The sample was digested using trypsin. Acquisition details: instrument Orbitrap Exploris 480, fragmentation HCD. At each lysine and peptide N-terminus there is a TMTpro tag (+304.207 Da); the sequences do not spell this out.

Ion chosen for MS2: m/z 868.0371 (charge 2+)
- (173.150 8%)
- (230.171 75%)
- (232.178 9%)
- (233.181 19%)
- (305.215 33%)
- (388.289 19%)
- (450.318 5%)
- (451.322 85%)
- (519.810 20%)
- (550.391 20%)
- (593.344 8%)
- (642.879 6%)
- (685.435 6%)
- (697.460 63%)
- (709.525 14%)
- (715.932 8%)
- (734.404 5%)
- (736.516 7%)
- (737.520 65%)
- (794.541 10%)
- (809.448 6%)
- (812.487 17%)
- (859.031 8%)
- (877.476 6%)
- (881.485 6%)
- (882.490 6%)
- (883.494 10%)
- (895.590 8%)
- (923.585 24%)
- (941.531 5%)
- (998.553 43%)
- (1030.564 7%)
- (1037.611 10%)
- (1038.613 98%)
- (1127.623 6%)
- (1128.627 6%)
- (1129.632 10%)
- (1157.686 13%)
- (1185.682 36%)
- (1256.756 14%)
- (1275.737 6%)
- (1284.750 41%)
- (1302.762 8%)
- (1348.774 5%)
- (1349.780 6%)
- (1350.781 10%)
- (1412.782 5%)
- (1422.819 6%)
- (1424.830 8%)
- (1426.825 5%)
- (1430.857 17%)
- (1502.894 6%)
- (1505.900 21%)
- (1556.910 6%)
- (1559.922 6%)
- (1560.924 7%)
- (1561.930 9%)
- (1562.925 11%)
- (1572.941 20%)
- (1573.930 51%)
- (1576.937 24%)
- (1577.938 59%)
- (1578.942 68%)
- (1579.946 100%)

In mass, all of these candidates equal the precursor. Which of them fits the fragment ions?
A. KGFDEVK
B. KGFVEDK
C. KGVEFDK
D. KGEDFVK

It's D: KGEDFVK. Match counts for b and y ions: 10 for A, 7 for B, 7 for C and 15 for D.

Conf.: confident
Fragment matches: 305.215 is intact tag | 451.322 is y1 | 519.810 is b4^2+ | 550.391 is y2 | 593.344 is b5^2+ | 642.879 is b6^2+ | 697.460 is y3 | 709.525 is a1 | 737.520 is b1 | 794.541 is b2 | 812.487 is y4 | 859.031 is precursor-H2O^2+ | 895.590 is a3 | 923.585 is b3 | 941.531 is y5 | 998.553 is y6 | 1038.613 is b4 | 1157.686 is a5 | 1185.682 is b5 | 1256.756 is a6 | 1284.750 is b6